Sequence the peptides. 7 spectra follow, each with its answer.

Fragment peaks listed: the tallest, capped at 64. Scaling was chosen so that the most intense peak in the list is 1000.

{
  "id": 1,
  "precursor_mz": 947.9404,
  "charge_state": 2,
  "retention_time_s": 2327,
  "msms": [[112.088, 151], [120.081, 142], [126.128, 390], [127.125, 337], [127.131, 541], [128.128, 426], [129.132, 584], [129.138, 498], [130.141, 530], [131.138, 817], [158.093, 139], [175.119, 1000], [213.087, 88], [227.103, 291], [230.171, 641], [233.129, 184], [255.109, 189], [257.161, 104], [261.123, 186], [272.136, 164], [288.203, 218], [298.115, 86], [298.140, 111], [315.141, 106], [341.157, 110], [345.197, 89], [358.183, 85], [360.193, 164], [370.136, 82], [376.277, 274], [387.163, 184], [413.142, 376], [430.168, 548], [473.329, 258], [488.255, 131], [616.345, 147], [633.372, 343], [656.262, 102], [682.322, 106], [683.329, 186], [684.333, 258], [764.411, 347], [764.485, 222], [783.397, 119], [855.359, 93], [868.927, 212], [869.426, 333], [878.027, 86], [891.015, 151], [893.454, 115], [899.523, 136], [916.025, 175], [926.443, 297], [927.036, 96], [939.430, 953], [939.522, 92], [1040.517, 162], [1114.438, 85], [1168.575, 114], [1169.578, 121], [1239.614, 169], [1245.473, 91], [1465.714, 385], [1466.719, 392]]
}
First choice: [Carbamyl]-DRDPEAQFEMPYVVR [0.99]
Modifications: carbamylation on the N-terminus | Formula: C82H123N23O27S | Calculated mass: 1893.8679 Da | Error: -0.9 ppm | Residues whose order the peaks leave open: P4-E5, P11-V14
Fragment annotation:
175.119 y1
633.372 y5
764.411 y6
893.454 y7
1040.517 y8
1168.575 y9
1239.614 y10
1465.714 y12
868.927 y14^2
315.141 b2
430.168 b3
656.262 b5
855.359 b7
158.093 y1-NH3
257.161 y2-NH3
616.345 y5-NH3
298.115 b2-NH3
413.142 b3-NH3
1114.438 b9-NH3
1245.473 b10-NH3
939.430 precursor-NH3^2
298.140 int(PEA)
360.193 int(PYV)
112.088 immonium R-NH3
120.081 immonium F
869.426 y14^2 iso1
1169.578 y9 iso1
1466.719 y12 iso1

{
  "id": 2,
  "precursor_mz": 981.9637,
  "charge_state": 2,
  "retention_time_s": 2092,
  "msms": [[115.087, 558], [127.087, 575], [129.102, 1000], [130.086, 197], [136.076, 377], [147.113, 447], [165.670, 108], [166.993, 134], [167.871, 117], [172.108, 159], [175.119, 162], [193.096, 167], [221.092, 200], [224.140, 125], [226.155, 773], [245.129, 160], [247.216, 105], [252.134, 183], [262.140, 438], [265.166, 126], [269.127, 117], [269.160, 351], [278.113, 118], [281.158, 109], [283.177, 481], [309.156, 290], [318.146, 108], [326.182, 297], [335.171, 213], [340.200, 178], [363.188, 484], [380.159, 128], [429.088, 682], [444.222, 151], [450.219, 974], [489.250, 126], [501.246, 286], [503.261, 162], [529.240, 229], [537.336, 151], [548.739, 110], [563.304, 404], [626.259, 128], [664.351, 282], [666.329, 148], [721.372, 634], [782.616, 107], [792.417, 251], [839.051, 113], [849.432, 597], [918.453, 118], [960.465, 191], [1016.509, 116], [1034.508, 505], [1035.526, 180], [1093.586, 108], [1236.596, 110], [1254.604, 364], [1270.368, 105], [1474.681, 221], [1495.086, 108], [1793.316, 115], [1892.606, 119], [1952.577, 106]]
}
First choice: [Carbamyl]-YGPKGYGYGQGAGTLSTDK [0.95]
Modifications: carbamylation on the N-terminus | Formula: C86H127N23O30 | Calculated mass: 1961.9119 Da | Error: +0.5 ppm | Residues whose order the peaks leave open: Y1-K4, G5-Y6, G7-Y8, G9-Q10
Fragment annotation:
147.113 y1
262.140 y2
363.188 y3
450.219 y4
563.304 y5
664.351 y6
721.372 y7
792.417 y8
849.432 y9
1034.508 y11
1254.604 y13
1474.681 y15
489.250 b4
129.102 y1-H2O
130.086 y1-NH3
960.465 y10-NH3
1016.509 y11-H2O
1236.596 y13-H2O
529.240 b5-NH3
193.096 int(GY-CO)
221.092 int(GY)
226.155 int(PK)
278.113 int(GYG)
283.177 int(GPK)
340.200 int(GPKG)
503.261 int(PKGYG)
666.329 int(PKGYGY)
136.076 immonium Y

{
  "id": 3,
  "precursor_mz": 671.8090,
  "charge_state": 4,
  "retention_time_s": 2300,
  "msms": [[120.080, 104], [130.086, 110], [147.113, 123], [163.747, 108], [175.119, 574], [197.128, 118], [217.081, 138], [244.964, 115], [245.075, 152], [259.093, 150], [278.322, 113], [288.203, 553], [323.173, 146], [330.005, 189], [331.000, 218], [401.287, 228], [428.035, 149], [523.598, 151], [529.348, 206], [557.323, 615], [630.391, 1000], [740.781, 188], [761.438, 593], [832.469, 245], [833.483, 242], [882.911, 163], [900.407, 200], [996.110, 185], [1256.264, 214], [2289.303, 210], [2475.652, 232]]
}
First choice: EKDSPHMQDPNQADEEAMTQIIR at M+1 [0.90]
Modifications: none | Formula: C109H175N33O42S2 | Calculated mass: 2682.2014 Da | Residues whose order the peaks leave open: E1-E16
Fragment annotation:
175.119 y1
288.203 y2
401.287 y3
529.348 y4
630.391 y5
761.438 y6
832.469 y7
217.081 int(DE-CO)
245.075 int(DE)
259.093 int(EE)

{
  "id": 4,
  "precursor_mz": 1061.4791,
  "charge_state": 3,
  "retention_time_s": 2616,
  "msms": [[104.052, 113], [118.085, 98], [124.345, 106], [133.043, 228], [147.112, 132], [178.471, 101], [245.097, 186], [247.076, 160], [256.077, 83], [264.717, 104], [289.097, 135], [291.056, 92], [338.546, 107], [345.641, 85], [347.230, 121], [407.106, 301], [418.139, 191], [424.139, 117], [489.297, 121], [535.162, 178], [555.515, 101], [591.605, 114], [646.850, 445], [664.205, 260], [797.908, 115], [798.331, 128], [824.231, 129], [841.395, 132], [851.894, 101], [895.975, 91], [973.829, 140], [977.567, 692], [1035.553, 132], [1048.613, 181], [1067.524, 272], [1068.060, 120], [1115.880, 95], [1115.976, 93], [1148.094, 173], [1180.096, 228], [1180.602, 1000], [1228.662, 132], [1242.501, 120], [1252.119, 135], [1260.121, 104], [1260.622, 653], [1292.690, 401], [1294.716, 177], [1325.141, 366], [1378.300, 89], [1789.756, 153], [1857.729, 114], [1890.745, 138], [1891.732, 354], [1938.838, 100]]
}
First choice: MDC[Carbamidomethyl]QEC[Carbamidomethyl]PEGYRVTYTPM[Oxidation]APGSYLISIK [0.90]
Modifications: carbamidomethylation on C3, carbamidomethylation on C6 and oxidation on M17 | Formula: C137H212N34O45S4 | Calculated mass: 3181.4229 Da | Error: -2.3 ppm | Residues whose order the peaks leave open: M1-D2, P7-T15, P16-M17, P19-I24, S25-I26
Fragment annotation:
147.112 y1
347.230 y3
977.567 y9
1048.613 y10
1292.690 y12
646.850 y12^2
1180.096 y21^2
1260.121 y22^2
247.076 b2
407.106 b3
535.162 b4
664.205 b5
824.231 b6
1890.745 b15
418.139 int(C[Carbamidomethyl]QE)
104.052 immonium M
133.043 immonium C(cam)

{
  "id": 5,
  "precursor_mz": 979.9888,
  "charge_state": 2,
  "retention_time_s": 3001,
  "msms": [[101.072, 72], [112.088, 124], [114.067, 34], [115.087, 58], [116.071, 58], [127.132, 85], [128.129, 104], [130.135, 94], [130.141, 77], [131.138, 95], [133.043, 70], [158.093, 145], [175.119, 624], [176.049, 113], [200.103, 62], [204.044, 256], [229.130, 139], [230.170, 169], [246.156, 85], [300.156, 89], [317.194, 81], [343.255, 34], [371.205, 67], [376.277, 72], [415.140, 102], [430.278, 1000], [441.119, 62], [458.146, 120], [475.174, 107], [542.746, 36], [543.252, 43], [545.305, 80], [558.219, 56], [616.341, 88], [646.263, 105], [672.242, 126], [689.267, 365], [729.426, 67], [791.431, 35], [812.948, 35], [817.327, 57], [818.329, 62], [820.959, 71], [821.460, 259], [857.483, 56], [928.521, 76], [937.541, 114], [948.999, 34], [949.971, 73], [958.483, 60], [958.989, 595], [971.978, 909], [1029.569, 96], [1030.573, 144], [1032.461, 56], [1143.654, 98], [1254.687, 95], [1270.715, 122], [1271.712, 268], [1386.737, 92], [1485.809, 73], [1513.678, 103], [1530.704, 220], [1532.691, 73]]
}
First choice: [Carbamyl]-C[Carbamidomethyl]DRVDQLTAQLADLAAR [0.99]
Modifications: carbamylation on the N-terminus and carbamidomethylation on C1 | Formula: C79H135N27O29S | Calculated mass: 1957.9640 Da | Error: -0.5 ppm | Residues whose order the peaks leave open: V4-D5
Fragment annotation:
175.119 y1
246.156 y2
317.194 y3
430.278 y4
545.305 y5
616.341 y6
729.426 y7
857.483 y8
928.521 y9
1029.569 y10
1270.715 y12
820.959 y15^2
204.044 b1
475.174 b3
689.267 b5
817.327 b6
158.093 y1-NH3
229.130 y2-NH3
458.146 b3-NH3
672.242 b5-NH3
542.746 b9-H2O^2
176.049 a1
200.103 int(AQ)
300.156 int(LAD)
371.205 int(DRV)
101.072 immonium Q
112.088 immonium R-NH3
133.043 immonium C(cam)
543.252 b9-H2O^2 iso1

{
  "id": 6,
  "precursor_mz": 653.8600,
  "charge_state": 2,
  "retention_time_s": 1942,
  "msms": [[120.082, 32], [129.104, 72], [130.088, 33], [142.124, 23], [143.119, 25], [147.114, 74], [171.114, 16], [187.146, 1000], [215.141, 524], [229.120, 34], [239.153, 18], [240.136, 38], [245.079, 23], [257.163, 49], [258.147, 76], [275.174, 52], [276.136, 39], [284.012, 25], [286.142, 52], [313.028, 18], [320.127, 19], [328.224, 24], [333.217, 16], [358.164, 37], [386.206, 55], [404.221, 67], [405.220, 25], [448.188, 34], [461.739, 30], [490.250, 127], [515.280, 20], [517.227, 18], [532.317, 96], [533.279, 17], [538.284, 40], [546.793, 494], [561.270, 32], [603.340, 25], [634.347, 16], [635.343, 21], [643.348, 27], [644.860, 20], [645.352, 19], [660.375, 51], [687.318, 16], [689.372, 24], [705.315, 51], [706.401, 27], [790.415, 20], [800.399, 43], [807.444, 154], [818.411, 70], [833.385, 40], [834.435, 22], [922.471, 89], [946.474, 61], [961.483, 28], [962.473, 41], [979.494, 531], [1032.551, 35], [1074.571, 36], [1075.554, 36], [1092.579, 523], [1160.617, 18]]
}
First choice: TIIGDFQKEQK [0.99]
Modifications: none | Formula: C58H95N15O19 | Calculated mass: 1305.6929 Da | Error: +9.6 ppm | Residues whose order the peaks leave open: none
Fragment annotation:
147.114 y1
275.174 y2
404.221 y3
532.317 y4
660.375 y5
807.444 y6
922.471 y7
461.739 y7^2
979.494 y8
490.250 y8^2
1092.579 y9
546.793 y9^2
603.340 y10^2
215.141 b2
328.224 b3
1032.551 b9
129.104 y1-H2O
130.088 y1-NH3
257.163 y2-H2O
258.147 y2-NH3
386.206 y3-H2O
643.348 y5-NH3
790.415 y6-NH3
961.483 y8-H2O
962.473 y8-NH3
1074.571 y9-H2O
1075.554 y9-NH3
538.284 y9-NH3^2
187.146 a2
644.860 precursor-H2O^2
645.352 precursor-NH3^2
143.119 int(IG-CO)
171.114 int(IG)
276.136 int(FQ)
286.142 int(IGD)
320.127 int(GDF)
448.188 int(GDFQ)
533.279 int(FQKE)
120.082 immonium F

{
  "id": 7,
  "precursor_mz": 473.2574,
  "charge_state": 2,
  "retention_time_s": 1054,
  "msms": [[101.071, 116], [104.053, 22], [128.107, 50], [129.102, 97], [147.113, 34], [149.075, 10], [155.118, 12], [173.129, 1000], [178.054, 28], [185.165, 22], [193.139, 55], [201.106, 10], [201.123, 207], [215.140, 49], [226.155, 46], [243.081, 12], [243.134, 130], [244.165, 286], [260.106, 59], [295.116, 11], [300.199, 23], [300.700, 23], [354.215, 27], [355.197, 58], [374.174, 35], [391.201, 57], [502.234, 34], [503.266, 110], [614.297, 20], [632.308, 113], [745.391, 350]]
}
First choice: TVLEMQPK [0.99]
Modifications: none | Formula: C41H72N10O13S | Calculated mass: 944.5001 Da | Error: +0.2 ppm | Residues whose order the peaks leave open: T1-V2, M5-Q6
Fragment annotation:
147.113 y1
244.165 y2
503.266 y4
632.308 y5
745.391 y6
201.123 b2
129.102 y1-H2O
226.155 y2-H2O
354.215 y3-H2O
355.197 y3-NH3
614.297 y5-H2O
173.129 a2
215.140 int(LE-CO)
243.134 int(LE)
260.106 int(MQ)
374.174 int(LEM)
502.234 int(LEMQ)
101.071 immonium Q
104.053 immonium M

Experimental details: Organism(s): Homo sapiens. The digesting enzyme was trypsin. Acquired with HCD fragmentation.